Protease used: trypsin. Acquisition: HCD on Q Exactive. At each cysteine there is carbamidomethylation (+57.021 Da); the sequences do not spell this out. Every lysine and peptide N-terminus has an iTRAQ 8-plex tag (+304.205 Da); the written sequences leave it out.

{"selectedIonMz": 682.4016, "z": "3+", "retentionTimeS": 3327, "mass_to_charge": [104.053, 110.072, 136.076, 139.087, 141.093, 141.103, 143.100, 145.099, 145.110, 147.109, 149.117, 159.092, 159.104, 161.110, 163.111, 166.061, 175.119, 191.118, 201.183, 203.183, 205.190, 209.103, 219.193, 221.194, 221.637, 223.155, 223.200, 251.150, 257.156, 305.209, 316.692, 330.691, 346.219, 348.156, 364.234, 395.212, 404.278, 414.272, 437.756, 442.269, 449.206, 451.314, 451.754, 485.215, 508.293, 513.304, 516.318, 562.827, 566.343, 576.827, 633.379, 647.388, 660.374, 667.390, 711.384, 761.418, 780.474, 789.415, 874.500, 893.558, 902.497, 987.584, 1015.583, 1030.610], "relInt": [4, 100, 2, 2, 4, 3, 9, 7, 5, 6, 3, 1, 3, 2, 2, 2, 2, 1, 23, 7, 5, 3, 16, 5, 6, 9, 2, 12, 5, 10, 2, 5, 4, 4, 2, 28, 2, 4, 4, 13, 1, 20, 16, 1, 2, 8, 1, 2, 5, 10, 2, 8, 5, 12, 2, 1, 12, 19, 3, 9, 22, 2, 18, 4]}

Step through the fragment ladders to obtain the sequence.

With a charge of 3+, the precursor at m/z 682.4016 amounts to 2044.183 Da as a neutral molecule.

For the y series, read from the C-terminus and start from water plus a proton (19.018):
y1 451.314: +432.296 = K(+304.21)
y2 566.343: +115.029 = D
y3 667.390: +101.047 = T
y4 780.474: +113.084 = L/I
y5 893.558: +113.084 = L/I
y6 1030.610: +137.052 = H
MH+ exceeds the last y ion by 1014.58, corresponding to an open gap

From a start of one proton (1.007), the b ions read from the N-terminal end:
b1 442.269: +441.262 = H with the terminal +304.21
b2 513.304: +71.035 = A
b3 660.374: +147.070 = F
b4 789.415: +129.041 = E
b5 902.497: +113.082 = L/I
b6 1015.583: +113.086 = L/I

The sequence assigned to this spectrum is HAFEIIHLLTDK, and its computed mass is 2044.193 Da. The mass differences alone cannot distinguish L from I.

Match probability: 0.99
Peak labels: immonium H = 110.072, b1 2+ = 221.637, internal IH-CO = 223.155, internal IH = 251.150, b2 2+ = 257.156, intact tag = 305.209, b3 2+ = 330.691, internal AFE = 348.156, internal IIH = 364.234, b4 2+ = 395.212, a1 = 414.272, b1 = 442.269, y1 = 451.314, b5 2+ = 451.754, b6 2+ = 508.293, b2 = 513.304, y2 = 566.343, b7 2+ = 576.827, b3 = 660.374, y3 = 667.390, a4 = 761.418, y4 = 780.474, b4 = 789.415, a5 = 874.500, y5 = 893.558, b5 = 902.497, a6 = 987.584, b6 = 1015.583, y6 = 1030.610